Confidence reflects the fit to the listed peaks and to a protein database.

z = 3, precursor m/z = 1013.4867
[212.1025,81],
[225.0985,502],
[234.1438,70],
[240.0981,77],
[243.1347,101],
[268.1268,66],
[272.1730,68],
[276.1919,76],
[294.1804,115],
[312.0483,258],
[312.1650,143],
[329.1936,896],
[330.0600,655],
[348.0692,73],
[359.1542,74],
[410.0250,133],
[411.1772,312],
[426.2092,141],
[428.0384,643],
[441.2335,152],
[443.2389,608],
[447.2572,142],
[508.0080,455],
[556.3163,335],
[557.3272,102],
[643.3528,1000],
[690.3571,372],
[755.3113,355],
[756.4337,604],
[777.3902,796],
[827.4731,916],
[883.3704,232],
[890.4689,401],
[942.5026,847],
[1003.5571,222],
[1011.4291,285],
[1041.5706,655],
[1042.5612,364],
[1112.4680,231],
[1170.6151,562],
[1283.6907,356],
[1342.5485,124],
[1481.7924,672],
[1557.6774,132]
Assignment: SHWSEQQQTTEAGSPTLEVDALSLNPGR [almost certain, 99%]
PTMs: none
Molecular formula: C128H200N38O48
Monoisotopic mass: 3037.4377 Da
Share of listed intensity explained: 65%
Bond coverage: 17 of 27
Order not shown by the fragments: S1-H2, S4-Q6, T10-S14, P15-T16, P26-R28
Peak labels: {"643.3528": "y_6", "827.4731": "y_8", "329.1936": "y_3", "942.5026": "y_9", "1481.7924": "y_14", "1041.5706": "y_10", "443.2389": "y_4", "756.4337": "y_7", "1170.6151": "y_11", "225.0985": "b_2", "1283.6907": "y_12", "755.3113": "b_6", "556.3163": "y_5", "411.1772": "b_3", "1011.4291": "b_8", "883.3704": "b_7", "1112.4680": "b_9", "441.2335": "internal-PTLE", "312.1650": "y_3-NH3", "426.2092": "y_4-NH3", "243.1347": "internal-LE", "212.1025": "internal-NP", "359.1542": "internal-TEAG"}

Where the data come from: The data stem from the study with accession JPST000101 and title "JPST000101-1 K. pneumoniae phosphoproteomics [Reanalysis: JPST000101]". Sample organism: Klebsiella pneumoniae. Cleaved with trypsin. The spectra were recorded on TripleTOF 5600.